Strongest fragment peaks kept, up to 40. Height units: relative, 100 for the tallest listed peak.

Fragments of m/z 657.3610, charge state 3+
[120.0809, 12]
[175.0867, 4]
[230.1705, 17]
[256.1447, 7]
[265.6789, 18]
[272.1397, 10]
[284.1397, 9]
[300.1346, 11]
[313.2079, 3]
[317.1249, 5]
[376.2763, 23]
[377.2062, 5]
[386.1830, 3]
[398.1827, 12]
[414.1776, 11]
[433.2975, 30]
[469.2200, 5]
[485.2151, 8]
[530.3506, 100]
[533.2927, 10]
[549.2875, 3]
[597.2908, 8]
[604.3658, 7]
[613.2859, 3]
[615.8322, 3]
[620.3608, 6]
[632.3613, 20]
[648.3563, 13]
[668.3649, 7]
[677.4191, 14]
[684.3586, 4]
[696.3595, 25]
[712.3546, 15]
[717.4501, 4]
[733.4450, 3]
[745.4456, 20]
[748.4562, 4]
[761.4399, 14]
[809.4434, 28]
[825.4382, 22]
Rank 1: [TMT6plex]-M[Oxidation]YGVLP[Oxidation]WNAFPGK[TMT6plex] [35%]; or [TMT6plex]-M[Oxidation]YGVLPW[Oxidation]NAFPGK[TMT6plex] [35%]; or none of these [30%]
Ions assigned (top candidate):
[120.0809, 12] imm F
[175.0867, 4] ?
[230.1705, 17] cleaved tag
[256.1447, 7] ?
[265.6789, 18] y3++
[272.1397, 10] internal P[Oxidation]W-CO
[284.1397, 9] ?
[300.1346, 11] internal P[Oxidation]W
[313.2079, 3] ?
[317.1249, 5] ?
[376.2763, 23] y1
[377.2062, 5] b1
[386.1830, 3] ?
[398.1827, 12] ?
[414.1776, 11] internal P[Oxidation]WN
[433.2975, 30] y2
[469.2200, 5] ?
[485.2151, 8] internal P[Oxidation]WNA
[530.3506, 100] y3
[533.2927, 10] b3-CH4SO
[549.2875, 3] ?
[597.2908, 8] b3
[604.3658, 7] ?
[613.2859, 3] ?
[615.8322, 3] ?
[620.3608, 6] ?
[632.3613, 20] b4-CH4SO
[648.3563, 13] ?
[668.3649, 7] a4
[677.4191, 14] y4
[684.3586, 4] ?
[696.3595, 25] b4
[712.3546, 15] ?
[717.4501, 4] ?
[733.4450, 3] ?
[745.4456, 20] b5-CH4SO
[748.4562, 4] y5
[761.4399, 14] ?
[809.4434, 28] b5
[825.4382, 22] ?

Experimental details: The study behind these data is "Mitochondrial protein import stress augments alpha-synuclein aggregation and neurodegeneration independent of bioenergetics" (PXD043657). The analysed material came from Mus musculus. Conditions of this sample: material: spinal cord, Triton X-100 insoluble fraction; extract: 0.5% Triton X-100 insoluble fraction. The protease here was trypsin. The data come from Orbitrap Fusion Lumos.